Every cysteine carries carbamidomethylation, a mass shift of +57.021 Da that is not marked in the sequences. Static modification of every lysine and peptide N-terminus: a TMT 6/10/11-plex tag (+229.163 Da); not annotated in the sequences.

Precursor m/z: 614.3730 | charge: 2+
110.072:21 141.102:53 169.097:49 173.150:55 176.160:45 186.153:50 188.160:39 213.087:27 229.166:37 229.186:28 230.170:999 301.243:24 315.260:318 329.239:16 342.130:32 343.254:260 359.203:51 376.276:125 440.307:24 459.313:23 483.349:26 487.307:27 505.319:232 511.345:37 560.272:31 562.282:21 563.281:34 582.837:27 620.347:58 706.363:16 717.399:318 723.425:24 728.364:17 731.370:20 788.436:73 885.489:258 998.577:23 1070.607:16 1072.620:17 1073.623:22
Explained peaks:
  141.10 int(PA-CO)
  169.10 int(PA)
  213.09 int(PD)
  230.17 intact tag
  315.26 a(1)
  342.13 int(PDE)
  343.25 b(1)
  359.20 y(4)^2+
  376.28 y(1)
  440.31 b(2)
  483.35 a(3)
  487.31 y(2)-H2O
  505.32 y(2)
  511.35 b(3)
  620.35 y(3)
  717.40 y(4)
  723.43 b(5)
  788.44 y(5)
  885.49 y(6)
Potential peptides:
1) LPAPDEK (confidence 99%)
PTMs: only the fixed ones; Formula: C50[13C]8H96N10[15N]2O16; Mass error: +3.1 ppm; Intensity explained: 84%; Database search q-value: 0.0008; Residues whose order the peaks leave open: none

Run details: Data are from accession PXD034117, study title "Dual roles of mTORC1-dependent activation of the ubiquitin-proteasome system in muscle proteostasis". The sample originates from Mus musculus. Experimental condition: material: skeletal muscle. Proteolysis was carried out with trypsin. MS used: Q Exactive HF.